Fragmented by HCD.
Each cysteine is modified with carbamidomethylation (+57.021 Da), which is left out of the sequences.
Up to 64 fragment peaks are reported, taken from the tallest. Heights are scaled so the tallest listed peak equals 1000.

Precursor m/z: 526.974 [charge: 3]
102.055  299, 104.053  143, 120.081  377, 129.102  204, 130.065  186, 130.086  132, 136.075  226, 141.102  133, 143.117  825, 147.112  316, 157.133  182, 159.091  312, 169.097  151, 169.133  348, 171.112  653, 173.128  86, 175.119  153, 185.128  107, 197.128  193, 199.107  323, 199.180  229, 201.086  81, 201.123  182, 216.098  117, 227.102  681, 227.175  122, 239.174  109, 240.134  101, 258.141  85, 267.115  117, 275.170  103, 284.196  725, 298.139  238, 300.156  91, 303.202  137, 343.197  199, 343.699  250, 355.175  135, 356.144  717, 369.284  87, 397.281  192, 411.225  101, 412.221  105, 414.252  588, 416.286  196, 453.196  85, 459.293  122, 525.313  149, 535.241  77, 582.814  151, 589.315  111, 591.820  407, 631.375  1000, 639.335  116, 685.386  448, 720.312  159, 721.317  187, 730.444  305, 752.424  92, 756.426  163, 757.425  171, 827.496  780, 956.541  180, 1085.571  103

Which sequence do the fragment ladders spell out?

Neutral mass 1577.900 Da (precursor m/z 526.974, 3+).

y ions read from the C-terminal end; the starting point is water plus a proton (19.018):
y1 147.112: +128.094 = K
y ion 303.202: +156.090 = possibly R, or G + V
y ion 416.286: +113.084 = L/I
y ion 631.375: +215.089 = possibly N + T, or Q + S
y ion 730.444: +99.069 = V
y ion 827.496: +97.052 = P
y ion 956.541: +129.045 = E
y ion 1085.571: +129.030 = E
Whole peptide (MH+) minus the last y ion: 493.34 = a stretch of undetermined residues

The b series goes from the N-terminus, and its starting value is a proton (1.007):
b2 171.112: +170.105 = possibly A + V, or G + L/I
b3 284.196: +113.084 = L/I
b4 397.281: +113.085 = L/I
b ion 752.424: +355.143 = a stretch of undetermined residues

Across the two ladders, b 397.281 to the complement of y 1085.571: 97.06 = P

That gives {170.105}LLPEEPV{215.089}L{156.090}K; these steps do not settle the rest. Any L could be I.

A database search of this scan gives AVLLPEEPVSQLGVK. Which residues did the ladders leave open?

- AV: calculated 170.106, observed 170.105
- SQ: calculated 215.091, observed 215.089
- GV: calculated 156.090, observed 156.090
Whole peptide: calculated 1577.903 Da, measured 1577.900.

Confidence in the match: firm, 99%
Peak labels: immonium E = 102.06 | y1-18 = 129.10 | y1-17 = 130.09 | a2 = 143.12 | y1 = 147.11 | internal PV-28 = 169.13 | b2 = 171.11 | internal PV = 197.13 | internal PE-28 = 199.11 | internal LL-28 = 199.18 | internal SQ = 216.10 | internal PE = 227.10 | internal LL = 227.18 | b3 = 284.20 | y3 = 303.20 | internal PEE = 356.14 | a4 = 369.28 | b4 = 397.28 | internal PVSQ = 412.22 | y8^2+ = 414.25 | y4 = 416.29 | internal PEEP = 453.20 | y11-18^2+ = 582.81 | y11^2+ = 591.82 | y6 = 631.38 | y7 = 730.44 | b7 = 752.42 | y8 = 827.50 | y9 = 956.54 | y10 = 1085.57